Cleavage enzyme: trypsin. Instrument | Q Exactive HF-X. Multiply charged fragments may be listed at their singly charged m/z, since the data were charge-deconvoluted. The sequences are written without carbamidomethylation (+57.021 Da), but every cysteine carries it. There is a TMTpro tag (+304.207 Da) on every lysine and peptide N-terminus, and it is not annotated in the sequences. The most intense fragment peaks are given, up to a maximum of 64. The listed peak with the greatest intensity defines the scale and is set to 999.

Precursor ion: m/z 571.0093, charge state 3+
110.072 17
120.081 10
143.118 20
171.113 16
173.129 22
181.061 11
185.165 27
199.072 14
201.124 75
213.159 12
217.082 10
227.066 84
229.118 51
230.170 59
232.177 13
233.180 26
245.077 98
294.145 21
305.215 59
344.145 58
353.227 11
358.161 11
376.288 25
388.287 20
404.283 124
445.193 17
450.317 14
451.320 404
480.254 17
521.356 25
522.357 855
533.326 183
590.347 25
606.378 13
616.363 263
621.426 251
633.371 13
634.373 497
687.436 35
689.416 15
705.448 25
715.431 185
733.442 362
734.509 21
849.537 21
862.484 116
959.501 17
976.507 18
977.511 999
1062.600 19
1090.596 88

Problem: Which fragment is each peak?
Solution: 451.32 -> y_1; 522.36 -> y_2; 621.43 -> y_3; 734.51 -> y_4; 849.54 -> y_5; 404.28 -> b_1; 533.33 -> b_2; 634.37 -> b_3; 733.44 -> b_4; 862.48 -> b_5; 977.51 -> b_6; 1090.60 -> b_7; 616.36 -> b_3-H2O; 715.43 -> b_4-H2O; 959.50 -> b_6-H2O; 376.29 -> a_1; 606.38 -> a_3; 705.45 -> a_4; 1062.60 -> a_7; 143.12 -> VA-CO internal; 171.11 -> VA internal; 173.13 -> TV-CO internal; 185.17 -> LV-CO internal; 201.12 -> TV internal; 213.16 -> LV internal; 217.08 -> ED-CO internal; 227.07 -> ED-H2O internal; 229.12 -> VE internal; 245.08 -> ED internal; 344.15 -> VED internal; 358.16 -> EDL internal; 445.19 -> TVED internal; 305.22 -> intact tag

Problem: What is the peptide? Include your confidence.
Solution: VETVEDLVAK
Chance of being right: 99%
Not ruled out: none